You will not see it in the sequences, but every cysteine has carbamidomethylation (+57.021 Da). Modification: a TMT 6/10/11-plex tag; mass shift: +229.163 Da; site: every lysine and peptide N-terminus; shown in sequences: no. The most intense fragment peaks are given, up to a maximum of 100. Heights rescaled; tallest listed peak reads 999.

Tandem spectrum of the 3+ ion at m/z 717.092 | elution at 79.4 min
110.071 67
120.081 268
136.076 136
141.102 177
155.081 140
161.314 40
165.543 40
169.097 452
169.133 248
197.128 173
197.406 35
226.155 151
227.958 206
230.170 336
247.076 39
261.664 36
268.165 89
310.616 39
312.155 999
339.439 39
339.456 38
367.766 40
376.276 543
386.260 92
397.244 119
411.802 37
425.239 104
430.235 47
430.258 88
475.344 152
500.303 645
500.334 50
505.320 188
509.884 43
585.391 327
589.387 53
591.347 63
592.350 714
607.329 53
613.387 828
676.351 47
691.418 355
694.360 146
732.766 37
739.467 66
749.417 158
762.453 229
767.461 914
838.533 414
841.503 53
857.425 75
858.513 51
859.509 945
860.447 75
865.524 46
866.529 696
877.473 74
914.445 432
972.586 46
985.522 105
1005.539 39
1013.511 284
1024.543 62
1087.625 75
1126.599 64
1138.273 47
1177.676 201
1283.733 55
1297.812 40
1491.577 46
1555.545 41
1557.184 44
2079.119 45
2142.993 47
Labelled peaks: 376.276 = y1; 505.320 = y2; 592.350 = y3; 691.418 = y4; 762.453 = y5; 859.509 = y6; 430.258 = y6++; 972.586 = y7; 1087.625 = y8; 1283.733 = y10; 386.260 = b2; 500.303 = b3; 613.387 = b4; 767.461 = b6; 866.529 = b7; 1177.676 = b10; 841.503 = y6-H2O; 585.391 = a4; 739.467 = a6; 838.533 = a7; 141.102 = int. PA-CO; 155.081 = int. PG; 169.097 = int. PA; 169.133 = int. VP-CO; 197.128 = int. VP; 268.165 = int. LPG; 312.155 = int. PVD; 425.239 = int. PVDL; 230.170 = cleaved tag
Suggested sequence: GVNLPGVPVDLPAVSEK [0.99]
Modified residues: only the fixed ones
Formula: C92[13C]8H167N21[15N]2O28
Theoretical neutral mass: 2148.2560 Da
From protein: Pyruvate kinase (Pyk, O62619)
Observed mass: 2148.254 Da
Residues whose order the peaks leave open: G1-V2, P5-G6, P8-V9

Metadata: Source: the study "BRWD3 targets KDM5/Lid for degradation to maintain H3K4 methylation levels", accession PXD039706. Sample source (organism): Drosophila melanogaster. Sample details: material: embryos; time: 18-24 h after egg laying; extract: anti-HA immunoprecipitation; mixed conditions: BRWD3-HA IP and Oregon-R control IP, 3 replicates each. Enzyme used for proteolysis: trypsin. These are HCD spectra acquired on Orbitrap Fusion.